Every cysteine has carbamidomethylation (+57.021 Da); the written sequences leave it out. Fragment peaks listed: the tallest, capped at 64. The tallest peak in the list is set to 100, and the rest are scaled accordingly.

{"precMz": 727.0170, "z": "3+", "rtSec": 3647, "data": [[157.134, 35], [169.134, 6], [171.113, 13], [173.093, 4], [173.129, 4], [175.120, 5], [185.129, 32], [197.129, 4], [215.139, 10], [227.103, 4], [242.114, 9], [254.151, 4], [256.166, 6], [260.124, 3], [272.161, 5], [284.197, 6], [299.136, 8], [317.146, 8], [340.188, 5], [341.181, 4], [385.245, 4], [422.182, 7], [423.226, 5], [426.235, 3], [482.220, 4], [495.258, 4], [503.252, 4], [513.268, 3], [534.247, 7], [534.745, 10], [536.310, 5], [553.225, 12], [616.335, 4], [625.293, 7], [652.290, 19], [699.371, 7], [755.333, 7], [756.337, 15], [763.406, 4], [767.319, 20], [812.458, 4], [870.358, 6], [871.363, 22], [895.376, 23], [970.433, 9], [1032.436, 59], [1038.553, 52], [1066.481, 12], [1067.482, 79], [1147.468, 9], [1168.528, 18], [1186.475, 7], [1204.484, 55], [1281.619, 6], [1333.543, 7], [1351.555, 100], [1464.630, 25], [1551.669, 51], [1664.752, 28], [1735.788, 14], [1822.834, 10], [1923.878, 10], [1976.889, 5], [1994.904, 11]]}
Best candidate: ALATSALSIFGDHQDVMSCR
Probability: 98%
Calculated mass: 2178.0198 Da
Explained intensity: 61%
Neutral mass: 2178.029 Da
Order not shown by the fragments: A1-L2, S18-C19
Ions assigned: 1351.555 (y11); 1032.436 (y8); 1204.484 (y10); 1551.669 (y13); 157.134 (a2); 185.129 (b2); 1664.752 (y14); 1464.630 (y12); 895.376 (y7); 767.319 (y6); 652.290 (y5); 1735.788 (y15); 553.225 (y4); 1994.904 (y18); 1822.834 (y16); 1923.878 (y17); 242.114 (internal ATS-H2O); 1147.468 (y9); 1333.543 (y11-H2O); 1186.475 (y10-H2O); 422.182 (y3); 256.166 (b3); 175.120 (y1); 1976.889 (y18-H2O); 272.161 (internal SAL); 385.245 (internal ALSI); 173.093 (internal AT); 254.151 (internal SAL-H2O); 260.124 (internal ATS); 426.235 (b5-H2O)

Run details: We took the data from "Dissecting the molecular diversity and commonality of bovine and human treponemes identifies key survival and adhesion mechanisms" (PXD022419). Peptides were produced with trypsin as the protease. Spectra were acquired on Q Exactive.